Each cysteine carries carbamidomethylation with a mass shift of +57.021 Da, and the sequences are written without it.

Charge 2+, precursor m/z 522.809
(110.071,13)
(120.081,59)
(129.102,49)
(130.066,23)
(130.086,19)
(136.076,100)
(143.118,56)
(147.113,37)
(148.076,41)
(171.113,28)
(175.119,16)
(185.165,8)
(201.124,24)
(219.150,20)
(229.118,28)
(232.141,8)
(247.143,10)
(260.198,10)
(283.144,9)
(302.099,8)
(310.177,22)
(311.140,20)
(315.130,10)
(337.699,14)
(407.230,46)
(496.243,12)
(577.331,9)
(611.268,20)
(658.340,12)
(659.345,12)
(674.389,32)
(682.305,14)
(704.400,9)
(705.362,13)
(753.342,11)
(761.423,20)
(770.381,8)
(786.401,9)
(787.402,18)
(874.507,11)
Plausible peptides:
1. AVISPGLPYK, probability 99%
Measured neutral mass: 1043.603 Da
Peak annotations: y1 at 147.113 | y2 at 310.177 | y3 at 407.230 | y5 at 577.331 | y6 at 674.389 | y6++ at 337.699 | y7 at 761.423 | y8 at 874.507 | b2 at 171.113 | y1-H2O at 129.102 | y1-NH3 at 130.086 | a2 at 143.118 | IS internal at 201.124 | Imm-Y at 136.076

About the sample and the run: Species sampled: Bombyx mori. Sample conditions: material: whole animal; time: egg, freshly laid (white); stage: egg. Enzymatic digestion was performed using trypsin. Note that the data were acquired on Orbitrap Exploris 480 with HCD fragmentation.